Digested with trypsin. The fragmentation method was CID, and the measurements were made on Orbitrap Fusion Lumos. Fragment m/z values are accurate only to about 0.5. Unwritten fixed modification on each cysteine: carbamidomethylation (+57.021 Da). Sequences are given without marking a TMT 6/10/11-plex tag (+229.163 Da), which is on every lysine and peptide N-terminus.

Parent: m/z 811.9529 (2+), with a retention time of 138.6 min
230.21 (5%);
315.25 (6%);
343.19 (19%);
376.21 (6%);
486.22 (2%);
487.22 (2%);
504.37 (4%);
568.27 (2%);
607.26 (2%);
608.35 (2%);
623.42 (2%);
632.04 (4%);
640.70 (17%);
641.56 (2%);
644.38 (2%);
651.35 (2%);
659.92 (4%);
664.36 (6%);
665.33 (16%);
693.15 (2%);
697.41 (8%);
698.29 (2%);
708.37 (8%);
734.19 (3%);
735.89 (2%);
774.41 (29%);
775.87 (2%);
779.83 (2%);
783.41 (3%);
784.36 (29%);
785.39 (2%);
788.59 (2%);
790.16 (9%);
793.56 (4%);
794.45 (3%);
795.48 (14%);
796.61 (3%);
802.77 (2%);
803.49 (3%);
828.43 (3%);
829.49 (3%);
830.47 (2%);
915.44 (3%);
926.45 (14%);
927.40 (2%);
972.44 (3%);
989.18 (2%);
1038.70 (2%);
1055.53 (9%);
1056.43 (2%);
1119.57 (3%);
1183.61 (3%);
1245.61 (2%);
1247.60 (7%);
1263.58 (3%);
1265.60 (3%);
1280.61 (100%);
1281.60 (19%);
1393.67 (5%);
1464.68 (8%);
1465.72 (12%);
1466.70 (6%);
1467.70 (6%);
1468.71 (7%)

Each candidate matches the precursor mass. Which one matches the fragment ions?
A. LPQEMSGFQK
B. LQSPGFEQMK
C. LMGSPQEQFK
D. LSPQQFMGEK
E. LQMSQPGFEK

A, peptide LPQEMSGFQK. Matching the b and y ions to the spectrum gives 18 for A, 5 for B, 7 for C, 7 for D and 5 for E.

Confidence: 0.99
What each peak is: 376.21 (y1); 504.37 (y2); 651.35 (y3); 708.37 (y4); 795.48 (y5); 926.45 (y6); 1055.53 (y7); 1183.61 (y8); 1280.61 (y9); 640.70 (y9++); 343.19 (b1); 568.27 (b3); 697.41 (b4); 828.43 (b5); 915.44 (b6); 972.44 (b7); 1119.57 (b8); 1247.60 (b9); 1263.58 (y9-NH3); 315.25 (a1); 698.29 (b4 isotope); 796.61 (y5 isotope); 927.40 (y6 isotope); 1056.43 (y7 isotope); 1281.60 (y9 isotope)